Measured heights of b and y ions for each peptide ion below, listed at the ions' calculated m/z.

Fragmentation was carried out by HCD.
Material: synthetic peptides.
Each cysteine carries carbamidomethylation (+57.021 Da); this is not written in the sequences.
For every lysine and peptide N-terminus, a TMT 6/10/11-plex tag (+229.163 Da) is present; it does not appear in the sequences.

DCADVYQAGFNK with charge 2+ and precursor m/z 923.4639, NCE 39
345.197; 36 "b1"
376.276; 30 "y1"
490.319; 21 "y2"
505.228; 15 "b2"
576.265; 9 "b3"
637.387; 7 "y3"
691.292; 100 "b4"
694.409; 20 "y4"
765.446; 22 "y5"
790.360; 29 "b5"
893.504; 12 "y6"
953.424; 19 "b6"
1056.568; 9 "y7"
1081.482; 14 "b7"
1152.519; 7 "b8"
1155.636; 7 "y8"

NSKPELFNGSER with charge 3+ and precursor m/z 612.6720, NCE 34
175.119; 100 "y1"
304.162; 5 "y2"
344.213; 23 "b1"
391.194; 3 "y3"
394.755; 94 "b3++"
431.245; 11 "b2"
443.282; 3 "b4++"
448.215; 7 "y4"
507.803; 79 "b5++"
524.757; 3 "y9++"
562.258; 11 "y5"
564.345; 51 "b6++"
637.879; 29 "b7++"
694.901; 20 "b8++"
703.385; 8 "y10++"
709.326; 13 "y6"
723.411; 16 "b9++"
746.901; 14 "y11++"
766.927; 15 "b10++"
788.503; 3 "b3"
822.410; 20 "y7"
831.449; 39 "b11++"
1048.506; 29 "y9"
1127.682; 1 "b6"

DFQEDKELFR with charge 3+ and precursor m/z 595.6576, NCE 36
175.119; 53 "y1"
322.187; 7 "y2"
345.197; 33 "b1"
435.271; 25 "y3"
461.290; 74 "y5++"
492.266; 18 "b2"
518.803; 19 "y6++"
564.314; 6 "y4"
583.324; 4 "y7++"
611.329; 30 "b6++"
620.324; 18 "b3"
647.354; 6 "y8++"
675.851; 100 "b7++"
720.888; 59 "y9++"
732.393; 55 "b8++"
749.367; 14 "b4"
805.927; 57 "b9++"
864.394; 54 "b5"
921.572; 3 "y5"
1165.641; 4 "y7"

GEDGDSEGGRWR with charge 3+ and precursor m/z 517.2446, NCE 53
175.119; 100 "y1"
259.153; 2 "y3++"
287.192; 34 "b1"
287.664; 3 "y4++"
316.175; 37 "y5++"
361.198; 50 "y2"
380.696; 3 "y6++"
416.234; 58 "b2"
424.212; 20 "y7++"
510.236; 4 "y9++"
531.261; 82 "b3"
588.283; 32 "b4"
631.342; 16 "y5"
703.310; 38 "b5"
790.342; 3 "b6"

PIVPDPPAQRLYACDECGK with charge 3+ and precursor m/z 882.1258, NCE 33
376.276; 2 "y1"
433.297; 2 "y2"
440.307; 15 "b2"
539.375; 23 "b3"
593.328; 2 "y3"
722.370; 6 "y4"
751.455; 60 "b5"
850.408; 1 "y12++"
898.935; 1 "y13++"
947.461; 100 "y14++"
962.003; 1 "b15++"
1053.501; 2 "y16++"
1068.465; 1 "y7"

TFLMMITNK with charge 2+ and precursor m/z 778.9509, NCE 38
331.218; 47 "b1"
376.276; 31 "y1"
478.286; 47 "b2"
490.319; 25 "y2"
591.366; 100 "y3"
704.450; 24 "y4"
722.411; 44 "b4"
835.491; 24 "y5"
853.451; 37 "b5"
966.531; 39 "y6"
1067.583; 7 "b7"
1079.615; 10 "y7"
1181.626; 3 "b8"
1226.684; 7 "y8"

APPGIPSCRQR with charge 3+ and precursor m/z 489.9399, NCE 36
175.119; 37 "y1"
230.143; 2 "y3++"
301.207; 54 "b1"
303.178; 7 "y2"
310.158; 3 "y4++"
353.674; 1 "y5++"
398.260; 11 "b2"
402.201; 44 "y6++"
458.743; 5 "y7++"
487.253; 3 "y8++"
495.313; 8 "b3"
535.780; 21 "y9++"
552.334; 100 "b4"
583.321; 7 "b9++"
584.306; 79 "y10++"
665.418; 23 "b5"
706.341; 4 "y5"
803.394; 24 "y6"
973.500; 2 "y8"
1070.552; 4 "y9"